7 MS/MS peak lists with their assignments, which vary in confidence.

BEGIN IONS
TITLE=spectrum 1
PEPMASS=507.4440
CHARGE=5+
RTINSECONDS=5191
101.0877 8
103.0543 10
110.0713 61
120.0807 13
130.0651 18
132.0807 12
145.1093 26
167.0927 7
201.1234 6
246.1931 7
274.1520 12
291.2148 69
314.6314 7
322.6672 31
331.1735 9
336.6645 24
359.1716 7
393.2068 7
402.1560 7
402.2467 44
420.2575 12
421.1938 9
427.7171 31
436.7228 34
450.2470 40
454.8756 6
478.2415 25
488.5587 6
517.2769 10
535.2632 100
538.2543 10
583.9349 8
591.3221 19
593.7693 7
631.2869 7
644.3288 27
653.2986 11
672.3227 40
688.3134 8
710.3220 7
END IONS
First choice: [iTRAQ4plex]-EGFGHLSPTGTTEFWLGNEK[iTRAQ4plex] plus a calcium ion in place of two protons (+37.947 Da), site not determined, probability 0.90
Identified fragments:
m/z 291.2148: y1
m/z 420.2575: y2
m/z 591.3221: y4
m/z 653.2986: y9^2
m/z 274.1520: b1
m/z 331.1735: b2
m/z 478.2415: b3
m/z 535.2632: b4
m/z 672.3227: b5
m/z 336.6645: b5^2
m/z 393.2068: b6^2
m/z 436.7228: b7^2
m/z 402.2467: y2-18
m/z 517.2769: y3-17
m/z 593.7693: y8-18^2
m/z 427.7171: b7-18^2
m/z 450.2470: a3
m/z 644.3288: a5
m/z 201.1234: int LS
m/z 110.0713: Imm-H
m/z 120.0807: Imm-F
m/z 145.1093: whole tag

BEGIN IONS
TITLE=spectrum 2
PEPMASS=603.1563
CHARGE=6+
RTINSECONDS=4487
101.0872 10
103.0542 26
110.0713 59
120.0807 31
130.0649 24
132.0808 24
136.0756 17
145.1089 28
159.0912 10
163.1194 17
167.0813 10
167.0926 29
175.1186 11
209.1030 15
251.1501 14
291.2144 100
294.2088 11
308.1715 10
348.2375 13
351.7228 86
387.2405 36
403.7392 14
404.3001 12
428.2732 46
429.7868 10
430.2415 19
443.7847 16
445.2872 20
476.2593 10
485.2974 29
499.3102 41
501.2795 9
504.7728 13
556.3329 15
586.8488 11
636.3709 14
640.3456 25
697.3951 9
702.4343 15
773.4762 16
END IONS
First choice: [iTRAQ4plex]-K[iTRAQ4plex]VADALTNAVAH[Carbamidomethyl]VDDMPNALSALSDLHAHK[iTRAQ4plex], probability 0.25 / [iTRAQ4plex]-K[iTRAQ4plex]VADALTNAVAHVDDMPNALSALSDLH[Carbamidomethyl]AHK[iTRAQ4plex], probability 0.05
Identified fragments (best match):
m/z 291.2144: y1
m/z 428.2732: y2
m/z 499.3102: y3
m/z 636.3709: y4
m/z 476.2593: y7^2
m/z 294.2088: b3^2
m/z 702.4343: b4
m/z 351.7228: b4^2
m/z 773.4762: b5
m/z 387.2405: b5^2
m/z 443.7847: b6^2
m/z 586.8488: b9^2
m/z 485.2974: b7-18^2
m/z 209.1030: int HA
m/z 251.1501: int LH
m/z 110.0713: Imm-H
m/z 145.1089: whole tag

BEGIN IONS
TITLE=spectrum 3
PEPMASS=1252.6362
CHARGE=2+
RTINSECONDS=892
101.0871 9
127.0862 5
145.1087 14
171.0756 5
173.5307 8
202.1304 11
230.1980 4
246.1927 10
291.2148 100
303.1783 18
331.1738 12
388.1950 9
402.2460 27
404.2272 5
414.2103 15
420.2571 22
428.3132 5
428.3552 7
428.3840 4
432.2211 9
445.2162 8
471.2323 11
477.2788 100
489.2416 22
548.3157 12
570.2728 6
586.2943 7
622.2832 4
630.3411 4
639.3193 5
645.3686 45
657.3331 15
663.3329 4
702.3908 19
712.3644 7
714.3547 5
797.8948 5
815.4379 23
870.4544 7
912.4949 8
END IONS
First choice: [iTRAQ4plex]-GETGPAGRP[Oxidation]GEVGPP[Oxidation]GPP[Oxidation]GPAGEK[iTRAQ4plex], probability 0.65
Identified fragments:
m/z 291.2148: y1
m/z 420.2571: y2
m/z 477.2788: y3
m/z 548.3157: y4
m/z 645.3686: y5
m/z 702.3908: y6
m/z 815.4379: y7
m/z 912.4949: y8
m/z 202.1304: b1
m/z 331.1738: b2
m/z 432.2211: b3
m/z 489.2416: b4
m/z 586.2943: b5
m/z 657.3331: b6
m/z 714.3547: b7
m/z 870.4544: b8
m/z 663.3329: b13^2
m/z 402.2460: y2-18
m/z 414.2103: b3-18
m/z 471.2323: b4-18
m/z 639.3193: b6-18
m/z 303.1783: a2
m/z 404.2272: a3
m/z 171.0756: int P[Oxidation]G
m/z 145.1087: whole tag

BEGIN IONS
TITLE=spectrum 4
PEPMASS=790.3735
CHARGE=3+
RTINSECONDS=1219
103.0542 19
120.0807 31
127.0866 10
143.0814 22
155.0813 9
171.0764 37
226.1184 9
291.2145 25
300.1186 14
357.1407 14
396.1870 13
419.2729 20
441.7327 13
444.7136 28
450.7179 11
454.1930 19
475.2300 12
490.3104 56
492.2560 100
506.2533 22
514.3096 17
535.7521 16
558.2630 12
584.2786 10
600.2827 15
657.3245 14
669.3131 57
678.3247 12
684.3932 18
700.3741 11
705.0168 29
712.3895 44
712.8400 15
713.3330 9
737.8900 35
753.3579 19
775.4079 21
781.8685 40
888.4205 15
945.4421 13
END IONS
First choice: [iTRAQ4plex]-RGP[Oxidation]P[Oxidation]GAP[Oxidation]GEMGPQGPP[Oxidation]GEP[Oxidation]GFR, probability 0.35
Identified fragments:
m/z 492.2560: y4
m/z 678.3247: y6
m/z 396.1870: y7^2
m/z 888.4205: y8
m/z 444.7136: y8^2
m/z 945.4421: y9
m/z 712.3895: b6
m/z 441.7327: b8^2
m/z 506.2533: b9^2
m/z 600.2827: b11^2
m/z 712.8400: b13^2
m/z 475.2300: y4-17
m/z 684.3932: a6
m/z 300.1186: int P[Oxidation]GE
m/z 357.1407: int GEP[Oxidation]G
m/z 120.0807: Imm-F

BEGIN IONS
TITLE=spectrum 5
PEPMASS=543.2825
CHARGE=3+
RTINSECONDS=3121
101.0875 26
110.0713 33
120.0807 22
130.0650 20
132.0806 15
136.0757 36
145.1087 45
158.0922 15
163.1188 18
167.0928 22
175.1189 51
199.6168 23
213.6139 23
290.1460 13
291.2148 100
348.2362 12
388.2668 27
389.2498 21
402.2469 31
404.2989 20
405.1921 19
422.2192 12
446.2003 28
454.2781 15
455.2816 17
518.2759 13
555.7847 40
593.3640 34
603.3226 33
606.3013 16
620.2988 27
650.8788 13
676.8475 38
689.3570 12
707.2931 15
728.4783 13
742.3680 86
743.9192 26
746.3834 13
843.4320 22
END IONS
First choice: [iTRAQ4plex]-MELE[Dehydrated]RPGGNEITR, probability 0.90
Identified fragments:
m/z 175.1189: y1
m/z 389.2498: y3
m/z 689.3570: y6
m/z 746.3834: y7
m/z 843.4320: y8
m/z 422.2192: y8^2
m/z 405.1921: b2
m/z 518.2759: b3
m/z 620.2988: b10^2
m/z 676.8475: b11^2
m/z 158.0922: y1-17
m/z 603.3226: y11-18^2
m/z 145.1087: whole tag

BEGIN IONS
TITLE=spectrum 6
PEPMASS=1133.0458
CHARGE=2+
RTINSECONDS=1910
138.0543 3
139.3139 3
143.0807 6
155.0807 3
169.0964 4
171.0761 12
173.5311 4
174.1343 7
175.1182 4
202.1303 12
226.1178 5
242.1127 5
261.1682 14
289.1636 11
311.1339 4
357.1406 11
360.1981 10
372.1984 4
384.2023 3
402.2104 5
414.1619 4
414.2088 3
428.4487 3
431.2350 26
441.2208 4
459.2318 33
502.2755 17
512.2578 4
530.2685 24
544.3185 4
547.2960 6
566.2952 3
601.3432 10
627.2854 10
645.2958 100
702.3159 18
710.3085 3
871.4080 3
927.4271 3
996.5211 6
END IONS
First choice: [iTRAQ4plex]-GSP[Oxidation]GADGPAGAP[Oxidation]GTP[Oxidation]GPQGIAGQR, probability 0.70
Identified fragments:
m/z 175.1182: y1
m/z 360.1981: y3
m/z 431.2350: y4
m/z 544.3185: y5
m/z 601.3432: y6
m/z 996.5211: y10
m/z 202.1303: b1
m/z 289.1636: b2
m/z 402.2104: b3
m/z 459.2318: b4
m/z 530.2685: b5
m/z 645.2958: b6
m/z 702.3159: b7
m/z 927.4271: b10
m/z 414.2088: y4-17
m/z 384.2023: b3-18
m/z 441.2208: b4-18
m/z 512.2578: b5-18
m/z 627.2854: b6-18
m/z 174.1343: a1
m/z 261.1682: a2
m/z 502.2755: a5
m/z 143.0807: int P[Oxidation]G-28
m/z 155.0807: int GP
m/z 169.0964: int PA
m/z 171.0761: int P[Oxidation]G
m/z 226.1178: int PQ
m/z 242.1127: int P[Oxidation]GA
m/z 357.1406: int P[Oxidation]GAD
m/z 414.1619: int P[Oxidation]GADG
m/z 566.2952: int P[Oxidation]GPQGI

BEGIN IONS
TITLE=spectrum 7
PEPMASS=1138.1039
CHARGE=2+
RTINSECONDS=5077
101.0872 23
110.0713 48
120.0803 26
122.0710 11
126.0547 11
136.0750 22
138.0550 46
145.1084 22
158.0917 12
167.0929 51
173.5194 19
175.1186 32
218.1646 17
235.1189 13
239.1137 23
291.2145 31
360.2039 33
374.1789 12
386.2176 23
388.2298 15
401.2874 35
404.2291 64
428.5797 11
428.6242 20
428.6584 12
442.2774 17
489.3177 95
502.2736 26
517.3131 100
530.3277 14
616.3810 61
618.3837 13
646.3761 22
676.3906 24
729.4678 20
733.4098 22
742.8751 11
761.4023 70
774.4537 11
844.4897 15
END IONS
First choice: [iTRAQ4plex]-NN[Deamidated]K[iTRAQ4plex]DSHSLTTNIMEILR, probability 0.65 / [iTRAQ4plex]-N[Deamidated]NK[iTRAQ4plex]DSHSLTTNIMEILR, probability 0.25
Identified fragments (best match):
m/z 175.1186: y1
m/z 401.2874: y3
m/z 530.3277: y4
m/z 774.4537: y6
m/z 374.1789: b2
m/z 646.3761: b3
m/z 761.4023: b4
m/z 158.0917: y1-17
m/z 618.3837: a3
m/z 733.4098: a4
m/z 110.0713: Imm-H
m/z 145.1084: whole tag

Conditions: Source organism: Homo sapiens. Sample conditions: material: brain vessel tissue; groups in itraq mix: control and three intracranial aneurysm subgroups (pooled). Digestion of the proteins employed trypsin. Note that the data were acquired on LTQ Orbitrap with HCD fragmentation.